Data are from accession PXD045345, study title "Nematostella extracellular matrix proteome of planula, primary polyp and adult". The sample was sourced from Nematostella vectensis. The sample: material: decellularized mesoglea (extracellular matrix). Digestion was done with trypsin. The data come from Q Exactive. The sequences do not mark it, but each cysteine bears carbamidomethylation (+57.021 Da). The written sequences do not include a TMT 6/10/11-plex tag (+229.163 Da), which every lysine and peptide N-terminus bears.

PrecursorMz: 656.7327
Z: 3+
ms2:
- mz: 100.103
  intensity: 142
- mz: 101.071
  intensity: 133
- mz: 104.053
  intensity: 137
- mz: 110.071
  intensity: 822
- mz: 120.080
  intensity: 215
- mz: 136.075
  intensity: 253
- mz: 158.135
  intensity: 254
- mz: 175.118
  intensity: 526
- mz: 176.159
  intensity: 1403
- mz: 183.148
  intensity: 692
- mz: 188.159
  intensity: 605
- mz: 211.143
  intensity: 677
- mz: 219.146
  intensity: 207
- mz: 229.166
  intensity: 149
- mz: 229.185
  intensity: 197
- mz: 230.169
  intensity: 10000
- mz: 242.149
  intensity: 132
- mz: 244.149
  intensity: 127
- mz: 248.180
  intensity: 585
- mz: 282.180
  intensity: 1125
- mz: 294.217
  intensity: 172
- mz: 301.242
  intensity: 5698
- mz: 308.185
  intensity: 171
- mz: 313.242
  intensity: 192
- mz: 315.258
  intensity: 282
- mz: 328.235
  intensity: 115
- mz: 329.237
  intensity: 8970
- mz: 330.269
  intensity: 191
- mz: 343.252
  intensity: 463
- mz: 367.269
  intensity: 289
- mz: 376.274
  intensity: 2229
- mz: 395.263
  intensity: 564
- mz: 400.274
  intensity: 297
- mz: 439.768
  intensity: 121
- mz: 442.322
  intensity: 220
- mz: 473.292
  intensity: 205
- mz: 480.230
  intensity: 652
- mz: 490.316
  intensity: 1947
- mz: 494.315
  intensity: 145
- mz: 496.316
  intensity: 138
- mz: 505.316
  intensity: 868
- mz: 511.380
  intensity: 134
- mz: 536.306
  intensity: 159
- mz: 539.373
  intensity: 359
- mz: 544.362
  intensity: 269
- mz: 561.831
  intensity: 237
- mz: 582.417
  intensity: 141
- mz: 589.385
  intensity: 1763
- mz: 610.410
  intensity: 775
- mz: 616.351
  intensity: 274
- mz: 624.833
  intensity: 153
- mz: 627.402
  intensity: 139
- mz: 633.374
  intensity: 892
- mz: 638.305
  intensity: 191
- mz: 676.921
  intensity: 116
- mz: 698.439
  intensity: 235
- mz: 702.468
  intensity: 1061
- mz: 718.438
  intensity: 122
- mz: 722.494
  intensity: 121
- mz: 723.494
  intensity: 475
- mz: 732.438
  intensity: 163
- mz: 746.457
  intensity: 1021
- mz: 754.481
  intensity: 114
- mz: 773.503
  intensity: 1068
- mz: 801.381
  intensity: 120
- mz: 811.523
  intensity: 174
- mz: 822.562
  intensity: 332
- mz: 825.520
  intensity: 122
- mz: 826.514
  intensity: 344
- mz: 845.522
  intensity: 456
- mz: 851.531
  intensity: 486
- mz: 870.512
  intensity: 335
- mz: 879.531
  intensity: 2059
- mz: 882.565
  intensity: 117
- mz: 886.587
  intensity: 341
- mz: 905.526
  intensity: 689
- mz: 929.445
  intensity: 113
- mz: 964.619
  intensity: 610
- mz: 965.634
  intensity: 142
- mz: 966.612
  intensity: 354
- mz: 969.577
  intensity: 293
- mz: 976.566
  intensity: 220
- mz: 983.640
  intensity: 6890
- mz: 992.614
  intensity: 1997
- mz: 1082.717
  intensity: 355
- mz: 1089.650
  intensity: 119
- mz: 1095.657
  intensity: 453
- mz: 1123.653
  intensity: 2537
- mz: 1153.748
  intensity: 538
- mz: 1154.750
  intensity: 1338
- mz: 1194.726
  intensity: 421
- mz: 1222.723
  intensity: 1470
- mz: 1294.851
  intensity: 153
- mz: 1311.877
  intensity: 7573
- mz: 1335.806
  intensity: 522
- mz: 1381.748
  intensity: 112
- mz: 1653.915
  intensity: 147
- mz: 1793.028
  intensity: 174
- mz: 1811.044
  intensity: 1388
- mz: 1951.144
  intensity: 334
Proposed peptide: KYELMVLQEK
Probability correct: 0.99
PTMs: only the fixed ones
Molecular formula: C82[13C]12H157N16[15N]3O23S
Precursor error: +1.5 ppm
Backbone bonds with an ion: 8 of 9
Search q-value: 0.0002
Protein match: Uncharacterized protein (NEMVEDRAFT_v1g50857, A7SRZ4)
Location: 154-163
Protein's organism: Nematostella vectensis
Measured neutral mass: 1967.176 Da
Residues the ladder does not order: Y2-E3
Peak labels:
  101.071 Q immonium
  104.053 M immonium
  136.075 Y immonium
  230.169 intact tag
  294.217 b1^2+
  308.185 y3-H2O^2+
  376.274 y1
  505.316 y2
  616.351 y3-NH3
  633.374 y3
  722.494 a2
  732.438 b8^2+
  746.457 y4
  845.522 y5
  851.531 a3
  879.531 b3
  964.619 a4
  976.566 y6
  992.614 b4
  1089.650 y7
  1095.657 a5
  1123.653 b5
  1194.726 a6
  1222.723 b6
  1335.806 b7
  1381.748 y9